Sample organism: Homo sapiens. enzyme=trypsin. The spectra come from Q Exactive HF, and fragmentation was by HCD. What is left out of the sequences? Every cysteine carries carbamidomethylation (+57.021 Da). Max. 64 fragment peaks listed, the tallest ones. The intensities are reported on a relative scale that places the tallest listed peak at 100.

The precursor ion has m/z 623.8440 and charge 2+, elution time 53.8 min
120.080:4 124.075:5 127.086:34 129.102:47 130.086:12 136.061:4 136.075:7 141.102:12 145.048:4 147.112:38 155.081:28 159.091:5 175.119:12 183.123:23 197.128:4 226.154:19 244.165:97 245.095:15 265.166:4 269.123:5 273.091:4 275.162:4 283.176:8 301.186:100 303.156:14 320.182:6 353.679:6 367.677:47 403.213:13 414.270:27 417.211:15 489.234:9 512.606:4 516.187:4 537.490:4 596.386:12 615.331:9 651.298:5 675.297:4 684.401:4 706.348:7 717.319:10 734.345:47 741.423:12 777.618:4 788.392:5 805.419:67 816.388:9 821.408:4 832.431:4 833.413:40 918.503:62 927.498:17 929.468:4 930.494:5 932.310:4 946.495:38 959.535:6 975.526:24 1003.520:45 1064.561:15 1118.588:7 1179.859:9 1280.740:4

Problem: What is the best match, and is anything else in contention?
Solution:
  (+26.02)-RHWGGNVLGPK [probable]

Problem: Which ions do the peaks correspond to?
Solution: 301.19 [y3], 244.17 [y2], 805.42 [a7], 918.50 [a8], 734.35 [b6], 129.10 [y1-18], 367.68 [b6^2+], 1003.52 [b9], 833.41 [b7], 147.11 [y1], 946.50 [b8], 127.09 [internal GP-28], 155.08 [internal GP], 414.27 [y4], 975.53 [a9], 183.12 [b1], 226.15 [y2-18], 927.50 [y9], 417.21 [b7^2+], 1064.56 [y10], 303.16 [b2-17], 741.42 [y8], 130.09 [y1-17], 717.32 [b6-17], 615.33 [parent-17^2+], 489.23 [b3-17], 816.39 [b7-17], 283.18 [y3-18], 706.35 [a6], 320.18 [b2], 159.09 [imm. W], 929.47 [b8-17], 684.40 [y7]

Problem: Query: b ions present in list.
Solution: b1, b2, b6, b7, b8 and b9.

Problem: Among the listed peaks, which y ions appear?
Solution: y1, y2, y3, y4, y7, y8, y9 and y10.